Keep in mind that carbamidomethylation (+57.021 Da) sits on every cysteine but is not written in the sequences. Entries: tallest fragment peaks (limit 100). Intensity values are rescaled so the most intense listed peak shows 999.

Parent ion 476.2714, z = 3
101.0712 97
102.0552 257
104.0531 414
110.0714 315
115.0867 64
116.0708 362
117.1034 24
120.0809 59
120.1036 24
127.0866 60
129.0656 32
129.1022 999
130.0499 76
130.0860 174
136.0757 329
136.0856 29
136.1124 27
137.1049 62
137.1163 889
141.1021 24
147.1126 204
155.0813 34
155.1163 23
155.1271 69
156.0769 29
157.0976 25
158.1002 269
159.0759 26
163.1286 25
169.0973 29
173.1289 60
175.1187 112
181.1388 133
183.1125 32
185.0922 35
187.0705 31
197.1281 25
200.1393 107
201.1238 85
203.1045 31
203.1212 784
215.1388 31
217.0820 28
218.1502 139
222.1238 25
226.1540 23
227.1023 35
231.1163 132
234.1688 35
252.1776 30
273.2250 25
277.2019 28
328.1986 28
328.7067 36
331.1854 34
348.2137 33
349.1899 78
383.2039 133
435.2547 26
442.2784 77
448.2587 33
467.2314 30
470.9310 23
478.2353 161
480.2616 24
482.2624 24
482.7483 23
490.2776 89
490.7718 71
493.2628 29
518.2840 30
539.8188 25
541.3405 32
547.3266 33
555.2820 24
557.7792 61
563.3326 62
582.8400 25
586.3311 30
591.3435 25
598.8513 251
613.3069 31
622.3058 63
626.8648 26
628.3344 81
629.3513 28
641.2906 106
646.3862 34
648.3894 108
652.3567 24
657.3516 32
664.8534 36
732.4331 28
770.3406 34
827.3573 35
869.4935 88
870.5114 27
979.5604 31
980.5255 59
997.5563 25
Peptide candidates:
1. MVAKQHGKVVMAK (99%)
PTMs: none | Theoretical neutral mass: 1425.7948 Da | Source protein: Thioredoxin, mitochondrial (TXN2, Q99757) | Residues: 103-115 | Species: Homo sapiens | Order not fixed by the main ion series: G7-K8
Fragment annotation:
ion	m/z
y1-H2O	129.1022
a2	203.1212
imm(M)	104.0531
imm(H)	110.0714
y11²⁺	598.8513
y1	147.1126
y1-NH3	130.0860
y2	218.1502
b2	231.1163
y12²⁺	648.3894
y2-H2O	200.1393
imm(Q)	101.0712
b9²⁺	490.2776
y8	869.4935
y2-NH3	201.1238
y3	349.1899
y9-NH3²⁺	490.7718
y10²⁺	563.3326
y9-NH3	980.5255
y5	547.3266
y4	448.2587
b9	979.5604
y7	732.4331
internal AKQ	328.1986
y8²⁺	435.2547
y9	997.5563
b10²⁺	539.8188

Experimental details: The sample was prepared from Homo sapiens. The protein sample was treated with trypsin for digestion. The experiment used HCD for fragmentation.